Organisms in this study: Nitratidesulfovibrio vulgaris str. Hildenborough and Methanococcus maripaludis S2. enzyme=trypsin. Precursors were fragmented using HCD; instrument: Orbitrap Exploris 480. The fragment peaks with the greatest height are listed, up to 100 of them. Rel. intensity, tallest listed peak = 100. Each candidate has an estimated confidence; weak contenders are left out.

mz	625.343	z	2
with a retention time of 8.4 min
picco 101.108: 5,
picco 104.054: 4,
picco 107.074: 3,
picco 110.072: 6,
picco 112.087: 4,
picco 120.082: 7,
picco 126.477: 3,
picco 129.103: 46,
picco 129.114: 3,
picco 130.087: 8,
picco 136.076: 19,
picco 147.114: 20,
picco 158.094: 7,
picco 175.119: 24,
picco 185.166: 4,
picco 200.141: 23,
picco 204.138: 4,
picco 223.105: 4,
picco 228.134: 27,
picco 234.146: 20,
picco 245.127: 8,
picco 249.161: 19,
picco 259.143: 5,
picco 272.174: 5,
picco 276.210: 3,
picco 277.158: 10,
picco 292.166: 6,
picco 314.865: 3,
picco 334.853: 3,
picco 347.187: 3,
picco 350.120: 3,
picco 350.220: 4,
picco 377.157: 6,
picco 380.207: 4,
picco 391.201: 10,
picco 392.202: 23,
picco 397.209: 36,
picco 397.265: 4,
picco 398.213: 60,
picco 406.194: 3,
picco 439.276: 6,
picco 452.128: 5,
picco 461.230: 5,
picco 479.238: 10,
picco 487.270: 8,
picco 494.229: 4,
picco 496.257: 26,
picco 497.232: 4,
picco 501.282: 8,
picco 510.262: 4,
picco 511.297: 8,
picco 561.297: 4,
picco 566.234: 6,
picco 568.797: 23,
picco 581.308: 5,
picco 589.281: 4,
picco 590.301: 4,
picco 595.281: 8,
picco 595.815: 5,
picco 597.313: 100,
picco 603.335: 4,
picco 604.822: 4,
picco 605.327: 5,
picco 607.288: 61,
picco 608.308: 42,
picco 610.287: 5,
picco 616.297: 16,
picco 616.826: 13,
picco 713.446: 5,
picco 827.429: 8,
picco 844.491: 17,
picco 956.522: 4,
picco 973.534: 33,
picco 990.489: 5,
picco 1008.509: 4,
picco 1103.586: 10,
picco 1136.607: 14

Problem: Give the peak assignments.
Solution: y1+ at 147.114 | y6+ at 713.446 | y7+ at 844.491 | y8+ at 973.534 | y8++ at 487.270 | y9+ at 1136.607 | y9++ at 568.797 | b2+ at 277.158 | b3+ at 406.194 | b9+ at 1103.586 | y1-H2O+ at 129.103 | y1-NH3+ at 130.087 | y8-NH3+ at 956.522 | b2-H2O+ at 259.143 | b8-H2O++ at 479.238 | a2+ at 249.161 | precursor-NH3++ at 616.826 | imm(K) at 101.108 | imm(M) at 104.054 | imm(R-NH3) at 112.087 | imm(R) at 129.114 | imm(Y) at 136.076

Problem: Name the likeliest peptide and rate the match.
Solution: IYEMNRPAKK (prob. 95%)

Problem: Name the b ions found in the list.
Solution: b2, b3 and b9.

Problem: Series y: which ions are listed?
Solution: y1, y6, y7, y8 and y9.